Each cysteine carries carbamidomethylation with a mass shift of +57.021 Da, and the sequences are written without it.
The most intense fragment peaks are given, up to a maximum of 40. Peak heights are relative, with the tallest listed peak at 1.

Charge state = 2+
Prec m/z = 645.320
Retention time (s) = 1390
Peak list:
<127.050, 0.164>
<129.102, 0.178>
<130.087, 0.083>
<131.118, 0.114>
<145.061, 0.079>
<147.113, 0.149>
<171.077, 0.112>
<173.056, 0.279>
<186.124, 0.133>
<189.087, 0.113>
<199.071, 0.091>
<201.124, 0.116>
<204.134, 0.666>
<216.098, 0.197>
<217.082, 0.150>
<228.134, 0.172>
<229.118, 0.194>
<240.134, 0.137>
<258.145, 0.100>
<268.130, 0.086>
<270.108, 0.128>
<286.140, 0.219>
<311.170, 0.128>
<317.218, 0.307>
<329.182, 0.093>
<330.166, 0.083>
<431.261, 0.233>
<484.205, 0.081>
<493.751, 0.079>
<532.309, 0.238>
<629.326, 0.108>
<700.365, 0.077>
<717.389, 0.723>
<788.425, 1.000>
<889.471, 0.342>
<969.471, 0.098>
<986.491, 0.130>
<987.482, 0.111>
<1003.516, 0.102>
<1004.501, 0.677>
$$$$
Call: GDLN[Deamidated]TAANTNLGK (prob. 99%)
Mods: deamidation on N4; Molecular formula: C52H88N16O22; Cleavages seen: 10 of 12; Source protein: Transporter, MotA/TolQ/ExbB proton channel family (MXAN_1448, Q1DCB8); Protein positions: 62-74; Precursor neutral mass: 1288.625 Da; Order not fixed by the main ion series: G1-D2, A7-N8
Fragment annotation: {"y1": 147.113, "y2": 204.134, "y3": 317.218, "y4": 431.261, "y5": 532.309, "y7": 717.389, "y8": 788.425, "y9": 889.471, "y10": 1004.501, "b2": 173.056, "b3": 286.140, "y1-18": 129.102, "y1-17": 130.087, "y2-18": 186.124, "y6-17": 629.326, "y7-17": 700.365, "y10-18": 986.491, "y10-17": 987.482, "y10-18(2+)": 493.751, "b3-18": 268.130, "b5-18": 484.205, "a2": 145.061, "a3": 258.145, "N[Deamidated]T-28 internal": 189.087, "N[Deamidated]T-18 internal": 199.071, "DL-28 internal": 201.124, "NT internal": 216.098, "N[Deamidated]T internal": 217.082, "NL internal": 228.134, "DL internal": 229.118, "TNL-18 internal": 311.170, "TNL internal": 329.182, "LN[Deamidated]T internal": 330.166}

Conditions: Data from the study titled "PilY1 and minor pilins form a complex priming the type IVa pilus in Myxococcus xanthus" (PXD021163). In terms of species, the sample is from Myxococcus xanthus DK 1622. The sample: strain: DK1622 derivative. Protease used: trypsin. For these measurements the instrument was Q Exactive.